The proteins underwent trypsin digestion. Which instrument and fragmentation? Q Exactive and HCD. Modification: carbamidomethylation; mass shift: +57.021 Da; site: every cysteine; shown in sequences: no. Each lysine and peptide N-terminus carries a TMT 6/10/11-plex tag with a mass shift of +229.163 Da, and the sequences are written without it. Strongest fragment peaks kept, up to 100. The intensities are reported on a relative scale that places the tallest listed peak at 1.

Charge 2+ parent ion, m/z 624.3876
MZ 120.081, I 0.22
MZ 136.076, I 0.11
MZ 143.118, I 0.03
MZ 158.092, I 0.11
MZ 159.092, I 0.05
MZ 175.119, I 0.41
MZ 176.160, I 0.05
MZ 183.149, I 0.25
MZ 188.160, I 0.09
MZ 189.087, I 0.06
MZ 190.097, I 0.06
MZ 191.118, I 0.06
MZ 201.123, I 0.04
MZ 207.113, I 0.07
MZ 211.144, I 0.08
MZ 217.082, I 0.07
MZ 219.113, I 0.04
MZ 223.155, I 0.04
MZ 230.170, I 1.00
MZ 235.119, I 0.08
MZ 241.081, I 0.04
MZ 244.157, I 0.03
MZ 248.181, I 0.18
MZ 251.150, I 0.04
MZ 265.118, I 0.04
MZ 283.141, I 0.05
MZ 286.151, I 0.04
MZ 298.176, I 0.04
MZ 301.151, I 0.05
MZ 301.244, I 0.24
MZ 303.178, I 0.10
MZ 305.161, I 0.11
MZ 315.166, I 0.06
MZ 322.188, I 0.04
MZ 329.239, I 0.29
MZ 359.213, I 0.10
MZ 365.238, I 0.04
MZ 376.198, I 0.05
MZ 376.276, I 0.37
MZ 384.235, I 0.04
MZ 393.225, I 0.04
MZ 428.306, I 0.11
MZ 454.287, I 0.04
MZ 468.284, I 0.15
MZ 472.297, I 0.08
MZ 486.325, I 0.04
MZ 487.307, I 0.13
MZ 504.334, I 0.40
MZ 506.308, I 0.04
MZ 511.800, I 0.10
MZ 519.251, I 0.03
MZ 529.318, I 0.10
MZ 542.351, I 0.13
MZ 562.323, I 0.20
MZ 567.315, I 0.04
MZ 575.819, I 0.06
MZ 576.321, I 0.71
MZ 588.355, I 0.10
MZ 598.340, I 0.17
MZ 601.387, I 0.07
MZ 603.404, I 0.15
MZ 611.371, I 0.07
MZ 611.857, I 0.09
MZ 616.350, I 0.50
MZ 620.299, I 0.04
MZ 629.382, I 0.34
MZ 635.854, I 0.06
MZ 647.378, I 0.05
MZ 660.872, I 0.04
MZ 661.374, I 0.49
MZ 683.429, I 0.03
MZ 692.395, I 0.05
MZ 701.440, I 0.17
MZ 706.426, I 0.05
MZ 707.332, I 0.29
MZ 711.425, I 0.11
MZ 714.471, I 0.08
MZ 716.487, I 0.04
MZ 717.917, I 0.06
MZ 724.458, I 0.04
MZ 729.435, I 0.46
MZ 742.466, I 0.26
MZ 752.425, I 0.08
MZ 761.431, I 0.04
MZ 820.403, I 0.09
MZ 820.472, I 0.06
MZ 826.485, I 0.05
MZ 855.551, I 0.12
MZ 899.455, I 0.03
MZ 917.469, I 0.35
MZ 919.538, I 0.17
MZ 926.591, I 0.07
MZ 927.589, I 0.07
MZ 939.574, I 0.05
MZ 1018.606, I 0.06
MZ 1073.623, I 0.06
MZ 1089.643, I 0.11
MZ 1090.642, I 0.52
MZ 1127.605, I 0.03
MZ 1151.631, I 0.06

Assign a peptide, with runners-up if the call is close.
VVNSILAFR
Match probability: 99%
Lower-ranked matches: none found

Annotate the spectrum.
y1 175.119
y2 322.188
y3 393.225
y4 506.308
y6 706.426
y7 820.472
y8 919.538
b1 329.239
b2 428.306
b3 542.351
b4 629.382
b5 742.466
b6 855.551
b7 926.591
y1-NH3 158.092
y2-NH3 305.161
y3-NH3 376.198
b4-H2O 611.371
b5-H2O 724.458
a1 301.244
a4 601.387
a5 714.471
internal VNS-H2O 283.141
internal VNS 301.151
internal NSI 315.166
immonium F 120.081
cleaved tag 230.170
b7 iso1 927.589

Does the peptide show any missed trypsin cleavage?
Zero.

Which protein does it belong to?
Aminoacylase-1 (ACY1, Q03154), residues 222 to 230.

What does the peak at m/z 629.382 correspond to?
The ion b4 gives the peak at m/z 629.382; it corresponds to the first 4 residues (VVNS), charge 1+.